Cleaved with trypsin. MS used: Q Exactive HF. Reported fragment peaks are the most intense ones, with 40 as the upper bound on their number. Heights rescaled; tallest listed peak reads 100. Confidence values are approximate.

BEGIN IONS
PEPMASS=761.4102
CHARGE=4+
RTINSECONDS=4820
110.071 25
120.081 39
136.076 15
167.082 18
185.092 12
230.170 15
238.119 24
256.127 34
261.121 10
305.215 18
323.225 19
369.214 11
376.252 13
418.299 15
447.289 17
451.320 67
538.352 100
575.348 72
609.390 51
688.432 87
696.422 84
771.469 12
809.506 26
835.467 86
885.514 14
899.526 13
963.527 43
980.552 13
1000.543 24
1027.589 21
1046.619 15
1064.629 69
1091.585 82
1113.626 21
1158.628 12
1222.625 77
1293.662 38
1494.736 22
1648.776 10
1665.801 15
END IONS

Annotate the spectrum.
y1 +K[+304.2071] 451.320 | y2 +S 538.352 | y3 +A 609.390 | y4 +S 696.422 | y5 +L 809.506 | y8 +PSA 1064.629 | b1 +[+304.2071]-A 376.252 | b2 +A 447.289 | b3 +Q 575.348 | b4 +L 688.432 | b5 +M[+15.9949] 835.467 | b6 +Q 963.527 | b7 +Q 1091.585 | b8 +M 1222.625 | b9 +A 1293.662 | b11 +NS 1494.736 | b13 +NG 1665.801 | y8-H2O 1046.619 | b5-CH4SO 771.469 | b6-CH4SO 899.526 | b7-CH4SO 1027.589 | b8-CH4SO 1158.628 | b13-NH3 1648.776 | internal PS-H2O 167.082 | internal PS 185.092 | internal LPSA 369.214 | whole tag 305.215

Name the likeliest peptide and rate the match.
1. [+304.2071]-AAQLM[+15.9949]QQMANSNGSILPSALSASK[+304.2071]	99%

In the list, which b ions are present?
b1, b2, b3, b4, b5, b6, b7, b8, b9, b11 and b13.

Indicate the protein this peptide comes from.
BAR/IMD domain-containing adapter protein 2 (Baiap2, Q6GMN2), residues 240 to 263.

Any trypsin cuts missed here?
None.